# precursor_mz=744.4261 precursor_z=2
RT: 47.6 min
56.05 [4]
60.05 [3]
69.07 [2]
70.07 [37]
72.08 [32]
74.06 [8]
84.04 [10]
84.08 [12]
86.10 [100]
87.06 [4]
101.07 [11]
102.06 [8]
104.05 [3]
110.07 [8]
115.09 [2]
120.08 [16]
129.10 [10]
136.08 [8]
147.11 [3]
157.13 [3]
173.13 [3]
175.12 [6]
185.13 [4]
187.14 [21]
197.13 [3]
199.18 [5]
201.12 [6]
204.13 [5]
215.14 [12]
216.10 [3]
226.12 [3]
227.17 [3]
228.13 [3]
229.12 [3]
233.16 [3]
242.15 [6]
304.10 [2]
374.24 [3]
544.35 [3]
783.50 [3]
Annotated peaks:
60.05  S immonium
72.08  V immonium
74.06  a1
84.04  E-H2O immonium
84.08  K-NH3 immonium
86.10  L/I immonium
102.06  E immonium
129.10  y1-H2O
147.11  y1
157.13  LA-CO internal
173.13  IS-CO internal
185.13  LA internal
187.14  a2
197.13  b2-H2O
199.18  LI-CO internal
201.12  IS internal
204.13  y2
215.14  b2
227.17  LI internal
228.13  AVG internal
242.15  GLA internal
304.10  EC(+71.04) internal
374.24  y4
544.35  y6
Candidates:
1. TIEC(+71.04)ISLIGLAVGK (very likely, 90%)
Modified residues: propionamide on C4
Theoretical neutral mass: 1486.8429 Da
Matched intensity: 70%
Species: Homo sapiens
Observed mass: 1486.838 Da
Stretches of unproven order: T1-I2, E3-I8, G9-L10, A11-V12

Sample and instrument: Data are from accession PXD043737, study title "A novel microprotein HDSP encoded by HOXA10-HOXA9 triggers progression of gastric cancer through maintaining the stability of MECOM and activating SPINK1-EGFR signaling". The origin of the sample is Homo sapiens. Proteins were subjected to digestion with trypsin. Acquired on Q Exactive HF with HCD.